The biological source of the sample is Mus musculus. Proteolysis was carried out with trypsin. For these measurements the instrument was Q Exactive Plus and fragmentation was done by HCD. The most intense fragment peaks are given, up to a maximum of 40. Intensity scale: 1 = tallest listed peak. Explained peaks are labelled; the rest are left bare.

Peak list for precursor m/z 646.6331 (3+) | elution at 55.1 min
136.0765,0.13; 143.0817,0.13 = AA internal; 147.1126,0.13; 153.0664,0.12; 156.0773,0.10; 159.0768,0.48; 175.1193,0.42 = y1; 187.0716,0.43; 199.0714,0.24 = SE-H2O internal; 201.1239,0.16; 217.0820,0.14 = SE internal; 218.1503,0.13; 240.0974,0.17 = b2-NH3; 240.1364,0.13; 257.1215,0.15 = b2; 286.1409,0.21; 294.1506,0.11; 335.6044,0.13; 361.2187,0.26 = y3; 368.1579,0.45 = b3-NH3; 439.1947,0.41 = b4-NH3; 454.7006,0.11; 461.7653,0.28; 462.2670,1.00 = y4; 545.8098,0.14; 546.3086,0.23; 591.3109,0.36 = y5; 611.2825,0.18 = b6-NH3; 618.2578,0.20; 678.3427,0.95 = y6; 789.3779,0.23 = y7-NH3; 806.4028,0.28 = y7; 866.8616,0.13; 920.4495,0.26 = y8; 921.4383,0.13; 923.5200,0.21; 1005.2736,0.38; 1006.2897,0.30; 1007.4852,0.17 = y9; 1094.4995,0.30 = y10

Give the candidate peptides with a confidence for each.
1) QQQAATSESSNQSETSVR | 99%

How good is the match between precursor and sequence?
Theoretical m/z 646.6314; mass error +2.7 ppm.

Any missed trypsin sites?
The peptide contains none.